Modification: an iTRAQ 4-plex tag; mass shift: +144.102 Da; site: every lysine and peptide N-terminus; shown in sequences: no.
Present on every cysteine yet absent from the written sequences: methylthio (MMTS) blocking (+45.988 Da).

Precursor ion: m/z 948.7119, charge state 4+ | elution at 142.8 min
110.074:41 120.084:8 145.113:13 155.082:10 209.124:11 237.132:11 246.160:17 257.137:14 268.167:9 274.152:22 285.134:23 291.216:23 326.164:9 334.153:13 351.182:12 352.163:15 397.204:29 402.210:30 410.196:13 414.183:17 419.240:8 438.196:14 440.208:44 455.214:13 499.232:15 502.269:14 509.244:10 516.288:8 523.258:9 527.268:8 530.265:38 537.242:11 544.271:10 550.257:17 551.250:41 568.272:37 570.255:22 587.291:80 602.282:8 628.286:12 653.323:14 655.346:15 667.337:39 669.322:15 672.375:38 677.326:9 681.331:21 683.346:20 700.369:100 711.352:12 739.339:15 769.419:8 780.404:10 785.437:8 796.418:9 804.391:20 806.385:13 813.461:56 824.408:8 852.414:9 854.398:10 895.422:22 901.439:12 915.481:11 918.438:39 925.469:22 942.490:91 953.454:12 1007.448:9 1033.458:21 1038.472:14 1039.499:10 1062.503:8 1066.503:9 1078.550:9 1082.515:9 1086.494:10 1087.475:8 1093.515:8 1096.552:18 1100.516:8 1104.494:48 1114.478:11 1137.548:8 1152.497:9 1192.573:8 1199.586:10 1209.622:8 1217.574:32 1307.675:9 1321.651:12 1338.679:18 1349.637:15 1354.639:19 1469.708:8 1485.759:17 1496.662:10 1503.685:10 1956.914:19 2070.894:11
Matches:
1. EQQGLLEPGIEFHVDPVEEFHLADNHVQCK (very strong)
PTMs: only the fixed ones
Precursor error: -3.7 ppm
Intensity explained: 69%
Taxon: Acidithiobacillus ferrooxidans
Peak annotations: 110.07 is imm. H | 120.08 is imm. F | 155.08 is int(PG) | 237.13 is int(HV) | 246.16 is a_1 | 257.14 is int(FH-CO) | 274.15 is b_1 | 285.13 is int(FH) | 291.22 is y_1 | 397.20 is int(LEPG) | 402.21 is b_2 | 440.21 is y_2 | 455.21 is int(PVEE) | 502.27 is a_3 | 530.27 is b_3 | 544.27 is int(PGIEF) | 550.26 is y_3-H2O | 551.25 is y_3-NH3 | 568.27 is y_3 | 570.26 is b_4-NH3 | 587.29 is b_4 | 602.28 is int(PVEEF) | 667.34 is y_4 | 669.32 is y_10-NH3^2 | 672.38 is a_5 | 681.33 is int(PGIEFH) | 683.35 is b_5-NH3 | 700.37 is b_5 | 739.34 is int(PVEEFH) | 796.42 is b_6-NH3 | 804.39 is y_5 | 813.46 is b_6 | 918.44 is y_6 | 925.47 is b_7-NH3 | 942.49 is b_7 | 1033.46 is y_7 | 1078.55 is b_9-H2O | 1086.49 is y_8-H2O | 1087.48 is y_8-NH3 | 1096.55 is b_9 | 1104.49 is y_8 | 1137.55 is b_19-NH3^2 | 1199.59 is y_9-H2O | 1217.57 is y_9 | 1321.65 is b_11-NH3 | 1338.68 is b_11 | 1354.64 is y_10 | 1485.76 is b_12 | 2070.89 is y_16

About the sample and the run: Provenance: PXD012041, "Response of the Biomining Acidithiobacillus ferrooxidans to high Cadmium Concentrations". Species of origin: Acidithiobacillus ferrooxidans ATCC 53993. Sample details: strain: ATCC 53993; material: cells; itraq mix: control (114), adapted to 100 mM CdSO4 (115), 60 min shock in 75 mM CdSO4 (116). Protease used: trypsin. For these measurements the instrument was TripleTOF 5600.